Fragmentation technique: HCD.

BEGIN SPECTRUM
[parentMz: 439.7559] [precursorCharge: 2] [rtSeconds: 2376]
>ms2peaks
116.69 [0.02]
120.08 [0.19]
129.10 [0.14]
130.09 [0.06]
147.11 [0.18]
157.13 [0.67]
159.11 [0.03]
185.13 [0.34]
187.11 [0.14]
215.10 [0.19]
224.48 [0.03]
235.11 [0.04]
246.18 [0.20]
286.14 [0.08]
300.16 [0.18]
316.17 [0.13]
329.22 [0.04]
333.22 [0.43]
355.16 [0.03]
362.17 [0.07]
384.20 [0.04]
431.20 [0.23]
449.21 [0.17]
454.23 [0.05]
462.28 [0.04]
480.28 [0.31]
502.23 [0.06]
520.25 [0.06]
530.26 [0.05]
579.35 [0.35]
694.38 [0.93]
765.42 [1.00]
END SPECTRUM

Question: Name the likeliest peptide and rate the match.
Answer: LADVFSVK [high, 99%]

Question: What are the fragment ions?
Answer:
- imm F, 120.08
- y1-H2O, 129.10
- y1-NH3, 130.09
- y1, 147.11
- a2, 157.13
- int(SV-CO), 159.11
- b2, 185.13
- int(SV), 187.11
- int(DV), 215.10
- int(FS), 235.11
- y2, 246.18
- int(ADV), 286.14
- b3, 300.16
- y3, 333.22
- int(DVF), 362.17
- int(DVFS), 449.21
- y4-H2O, 462.28
- y4, 480.28
- y5, 579.35
- y6, 694.38
- y7, 765.42

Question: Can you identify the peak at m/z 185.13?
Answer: At m/z 185.13: b2, corresponding to the first 2 residues (LA), charge 1+.

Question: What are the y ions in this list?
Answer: y1, y2, y3, y4, y5, y6 and y7.